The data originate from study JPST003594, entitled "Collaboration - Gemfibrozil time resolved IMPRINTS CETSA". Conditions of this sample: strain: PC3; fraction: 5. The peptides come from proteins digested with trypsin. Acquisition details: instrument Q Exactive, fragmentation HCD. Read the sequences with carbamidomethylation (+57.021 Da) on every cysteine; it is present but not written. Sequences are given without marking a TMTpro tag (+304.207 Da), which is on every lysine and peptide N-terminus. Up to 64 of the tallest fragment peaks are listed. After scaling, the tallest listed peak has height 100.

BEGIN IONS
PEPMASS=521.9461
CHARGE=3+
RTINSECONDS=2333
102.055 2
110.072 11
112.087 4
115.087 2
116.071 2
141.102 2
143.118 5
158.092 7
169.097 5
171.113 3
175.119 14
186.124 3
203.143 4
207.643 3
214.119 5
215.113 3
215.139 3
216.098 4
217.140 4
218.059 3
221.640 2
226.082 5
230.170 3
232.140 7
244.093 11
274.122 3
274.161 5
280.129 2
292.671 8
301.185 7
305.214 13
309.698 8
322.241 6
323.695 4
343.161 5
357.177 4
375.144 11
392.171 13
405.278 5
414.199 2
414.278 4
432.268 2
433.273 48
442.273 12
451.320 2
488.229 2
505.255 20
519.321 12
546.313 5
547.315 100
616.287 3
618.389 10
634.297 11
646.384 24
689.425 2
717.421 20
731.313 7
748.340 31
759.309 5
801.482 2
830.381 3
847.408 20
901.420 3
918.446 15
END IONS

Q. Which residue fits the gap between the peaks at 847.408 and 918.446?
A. Measured gap 71.038 versus residue mass 71.037: a match to alanine (A).

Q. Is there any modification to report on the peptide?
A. No, none.

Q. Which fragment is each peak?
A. y1 +R 175.119 | y2 +G 232.140 | y3 +C 392.171 | y4 +L 505.255 | y5 +E 634.297 | y6 +N 748.340 | y7 +V 847.408 | y8 +A 918.446 | b1 +Q 433.273 | b2 +N 547.315 | b3 +V 646.384 | b4 +A 717.421 | y1-NH3 158.092 | y2-NH3 215.113 | y3-NH3 375.144 | y4-NH3 488.229 | y5-H2O 616.287 | y6-NH3 731.313 | y7-NH3 830.381 | y8-NH3 901.420 | a1 405.278 | a2 519.321 | a3 618.389 | a4 689.425 | internal VA-CO 143.118 | internal VA 171.113 | internal NV-CO 186.124 | internal NV 214.119 | internal NE-CO 216.098 | internal CG 218.059 | internal NE-H2O 226.082 | internal NE 244.093 | internal LC 274.122 | internal VNE 343.161 | internal NEL 357.177 | internal AVNE 414.199 | Imm-E 102.055 | Imm-R-NH3 112.087 | intact tag 305.214

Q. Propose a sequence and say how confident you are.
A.
1. QNVAVNELCGR (high, 99%)

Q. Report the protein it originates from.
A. Zyxin (ZYX, Q15942), residues 376 to 386.

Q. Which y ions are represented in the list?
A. y1, y2, y3, y4, y5, y6, y7 and y8.